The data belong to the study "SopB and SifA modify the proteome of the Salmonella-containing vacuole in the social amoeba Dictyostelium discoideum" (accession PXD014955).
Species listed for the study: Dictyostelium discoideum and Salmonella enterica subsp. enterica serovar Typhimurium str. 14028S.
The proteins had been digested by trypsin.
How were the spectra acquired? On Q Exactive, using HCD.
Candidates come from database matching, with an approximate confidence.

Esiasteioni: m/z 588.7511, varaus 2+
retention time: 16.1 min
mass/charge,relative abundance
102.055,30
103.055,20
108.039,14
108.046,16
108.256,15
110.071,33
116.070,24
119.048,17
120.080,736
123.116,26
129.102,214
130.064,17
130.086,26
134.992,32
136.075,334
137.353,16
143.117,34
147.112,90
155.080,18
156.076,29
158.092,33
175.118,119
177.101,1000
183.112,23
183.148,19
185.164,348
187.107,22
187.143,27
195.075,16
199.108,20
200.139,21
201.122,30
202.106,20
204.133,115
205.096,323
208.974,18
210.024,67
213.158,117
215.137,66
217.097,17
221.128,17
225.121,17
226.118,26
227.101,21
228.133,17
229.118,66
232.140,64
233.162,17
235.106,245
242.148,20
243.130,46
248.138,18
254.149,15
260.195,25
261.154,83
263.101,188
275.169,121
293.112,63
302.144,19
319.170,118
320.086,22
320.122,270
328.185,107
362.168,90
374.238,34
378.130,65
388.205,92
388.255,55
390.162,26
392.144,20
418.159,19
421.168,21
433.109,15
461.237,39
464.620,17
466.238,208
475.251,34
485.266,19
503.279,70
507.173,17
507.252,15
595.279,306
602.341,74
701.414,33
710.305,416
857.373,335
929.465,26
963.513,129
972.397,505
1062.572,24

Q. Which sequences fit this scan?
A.
- GFDFDEFSGR, 99%

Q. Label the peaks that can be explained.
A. 102.055 -> imm E, 120.080 -> imm F, 158.092 -> y1-NH3, 175.118 -> y1, 177.101 -> a2, 205.096 -> b2, 217.097 -> int. FS-H2O, 232.140 -> y2, 235.106 -> int. FS, 263.101 -> int. FD, 302.144 -> y3-NH3, 319.170 -> y3, 320.122 -> b3, 378.130 -> int. DFD, 392.144 -> int. FDE, 421.168 -> int. EFSG, 466.238 -> y4, 595.279 -> y5, 710.305 -> y6, 857.373 -> y7, 972.397 -> y8

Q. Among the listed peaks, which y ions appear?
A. y1, y2, y3, y4, y5, y6, y7 and y8.

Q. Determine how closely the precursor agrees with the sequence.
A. Theoretical m/z 588.7515; mass error -0.6 ppm.